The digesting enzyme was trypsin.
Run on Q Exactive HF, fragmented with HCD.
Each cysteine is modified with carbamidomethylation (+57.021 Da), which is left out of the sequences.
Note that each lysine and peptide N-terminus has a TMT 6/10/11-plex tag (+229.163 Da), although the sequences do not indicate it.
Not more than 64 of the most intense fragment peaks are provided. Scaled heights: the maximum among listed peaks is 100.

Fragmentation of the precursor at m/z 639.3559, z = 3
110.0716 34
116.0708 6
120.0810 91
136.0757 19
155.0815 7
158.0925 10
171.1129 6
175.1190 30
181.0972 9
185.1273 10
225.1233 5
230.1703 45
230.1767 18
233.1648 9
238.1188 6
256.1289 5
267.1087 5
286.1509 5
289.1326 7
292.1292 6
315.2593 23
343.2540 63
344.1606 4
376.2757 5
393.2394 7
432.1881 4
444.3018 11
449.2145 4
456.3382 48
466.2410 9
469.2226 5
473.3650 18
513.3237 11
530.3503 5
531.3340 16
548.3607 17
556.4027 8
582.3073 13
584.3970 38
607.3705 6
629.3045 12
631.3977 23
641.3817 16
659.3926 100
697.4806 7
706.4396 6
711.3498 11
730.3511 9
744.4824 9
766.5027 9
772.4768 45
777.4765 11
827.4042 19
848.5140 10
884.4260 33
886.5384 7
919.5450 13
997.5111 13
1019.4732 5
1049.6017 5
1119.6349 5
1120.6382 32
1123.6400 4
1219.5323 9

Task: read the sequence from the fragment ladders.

The precursor, m/z 639.3559 with charge state 3+, has neutral mass 1915.046 Da.

Starting from water plus a proton (19.018), the y series reads from the C-terminus:
y1 175.1190: +156.1012 = R
y3 466.2410: +291.1220 = maybe Q + Y; order not shown
y4 629.3045: +163.0635 = Y
y5 730.3511: +101.0466 = T
y6 827.4042: +97.0531 = P
y7 884.4260: +57.0218 = G
y8 997.5111: +113.0851 = L/I
End of the y ladder to MH+: 918.54 = a gap, not read here

b series from the N-terminal end, starting value H+ (1.007):
b1 343.2540: +342.2467 = L/I with the terminal +229.16
b2 444.3018: +101.0478 = T
b3 531.3340: +87.0322 = S
b4 659.3926: +128.0586 = Q
b5 772.4768: +113.0842 = L/I
b6 919.5450: +147.0682 = F

These steps get as far as LTSQLFLGPTY{291.1220}R, leaving the gaps open. I and L are not distinguished.

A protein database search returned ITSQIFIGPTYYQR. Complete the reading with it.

291.1220: YQ, 291.122 by calculation
Whole peptide: calculated 1915.041 Da, measured 1915.046.

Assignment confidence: high
Fragment annotation: y1 = 175.1190, y3 = 466.2410, y4 = 629.3045, y5 = 730.3511, y6 = 827.4042, y7 = 884.4260, y8 = 997.5111, b1 = 343.2540, b2 = 444.3018, b3 = 531.3340, b4 = 659.3926, b5 = 772.4768, b6 = 919.5450, y1-NH3 = 158.0925, y2-NH3 = 286.1509, y3-NH3 = 449.2145, b3-H2O = 513.3237, b4-H2O = 641.3817, a1 = 315.2593, a4 = 631.3977, a5 = 744.4824, internal-GP = 155.0815, internal-IG = 171.1129, internal-GPT-H2O = 238.1188, internal-GPT = 256.1289, internal-YQ = 292.1292, imm(F) = 120.0810, imm(Y) = 136.0757, cleaved tag = 230.1703